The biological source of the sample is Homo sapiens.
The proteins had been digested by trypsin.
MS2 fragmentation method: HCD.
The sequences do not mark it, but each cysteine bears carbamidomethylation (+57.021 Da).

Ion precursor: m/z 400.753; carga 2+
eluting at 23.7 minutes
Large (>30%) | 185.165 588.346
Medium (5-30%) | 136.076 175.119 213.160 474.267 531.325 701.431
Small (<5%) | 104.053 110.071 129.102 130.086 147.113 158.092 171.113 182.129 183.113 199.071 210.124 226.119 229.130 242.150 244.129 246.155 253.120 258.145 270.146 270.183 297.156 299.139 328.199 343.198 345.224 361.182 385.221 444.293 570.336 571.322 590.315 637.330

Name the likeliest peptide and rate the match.
VIGSVVAR
Chance of being right: 99%

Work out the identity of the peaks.
158.092 (y1-NH3), 171.113 (internal IG), 175.119 (y1), 185.165 (a2), 213.160 (b2), 226.119 (internal GSV-H2O), 229.130 (y2-NH3), 244.129 (internal GSV), 246.155 (y2), 258.145 (internal IGS), 270.183 (b3), 328.199 (y3-NH3), 343.198 (internal GSVV), 345.224 (y3), 444.293 (y4), 531.325 (y5), 570.336 (y6-H2O), 571.322 (y6-NH3), 588.346 (y6), 701.431 (y7)

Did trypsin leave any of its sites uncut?
None were missed.

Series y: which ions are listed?
y1, y2, y3, y4, y5, y6 and y7.

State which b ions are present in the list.
b2 and b3.